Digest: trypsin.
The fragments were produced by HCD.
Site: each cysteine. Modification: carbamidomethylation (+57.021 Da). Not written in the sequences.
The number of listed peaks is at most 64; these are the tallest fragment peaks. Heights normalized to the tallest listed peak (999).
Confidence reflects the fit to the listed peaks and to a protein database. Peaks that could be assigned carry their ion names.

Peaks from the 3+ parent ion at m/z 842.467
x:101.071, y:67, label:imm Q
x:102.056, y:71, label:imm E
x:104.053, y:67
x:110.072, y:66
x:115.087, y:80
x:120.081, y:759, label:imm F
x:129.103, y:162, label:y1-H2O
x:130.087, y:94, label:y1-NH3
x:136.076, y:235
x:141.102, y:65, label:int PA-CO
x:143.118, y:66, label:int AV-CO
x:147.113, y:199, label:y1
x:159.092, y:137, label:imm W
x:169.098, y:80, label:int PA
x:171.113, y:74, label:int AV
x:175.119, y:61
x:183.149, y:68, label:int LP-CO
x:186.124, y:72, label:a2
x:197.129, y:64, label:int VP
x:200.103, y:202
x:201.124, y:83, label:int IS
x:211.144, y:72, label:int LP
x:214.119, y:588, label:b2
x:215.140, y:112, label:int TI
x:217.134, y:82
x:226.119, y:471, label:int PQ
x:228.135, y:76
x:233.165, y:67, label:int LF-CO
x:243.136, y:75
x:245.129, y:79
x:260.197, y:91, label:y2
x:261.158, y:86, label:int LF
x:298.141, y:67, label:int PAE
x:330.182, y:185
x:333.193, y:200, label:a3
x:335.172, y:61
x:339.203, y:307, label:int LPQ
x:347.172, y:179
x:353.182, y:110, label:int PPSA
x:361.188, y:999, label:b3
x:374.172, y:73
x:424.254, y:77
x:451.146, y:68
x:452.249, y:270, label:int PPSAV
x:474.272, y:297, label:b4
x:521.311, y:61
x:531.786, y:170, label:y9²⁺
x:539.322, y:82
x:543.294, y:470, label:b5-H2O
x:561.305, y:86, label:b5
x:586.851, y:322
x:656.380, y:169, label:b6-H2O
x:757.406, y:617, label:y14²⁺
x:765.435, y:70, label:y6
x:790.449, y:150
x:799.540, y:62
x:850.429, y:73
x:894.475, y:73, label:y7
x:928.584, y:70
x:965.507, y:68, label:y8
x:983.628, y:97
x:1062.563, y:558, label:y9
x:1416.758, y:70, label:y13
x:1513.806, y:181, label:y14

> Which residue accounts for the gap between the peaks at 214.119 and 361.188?
Gap of 147.069 observed, consistent with residue mass 147.068 for phenylalanine (F).

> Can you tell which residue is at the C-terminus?
K = lysine.

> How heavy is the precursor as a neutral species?
2524.379 Da. Working: subtract the proton mass 1.00728 from the m/z, then multiply by 3.

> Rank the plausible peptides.
[+43.0058]-GLFISLPQLPPSAVPAEFAWTIK
Match confidence: 99%

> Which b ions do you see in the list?
b2, b3, b4 and b5.

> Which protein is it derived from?
Tissue alpha-L-fucosidase (FUCA1, P04066), residues 439 to 461.

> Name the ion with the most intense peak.
m/z 361.188: b3, the first 3 residues (GLF), charge 1+.

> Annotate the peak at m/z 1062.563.
What appears at m/z 1062.563 is y9, namely the last 9 residues (PAEFAWTIK), charge 1+.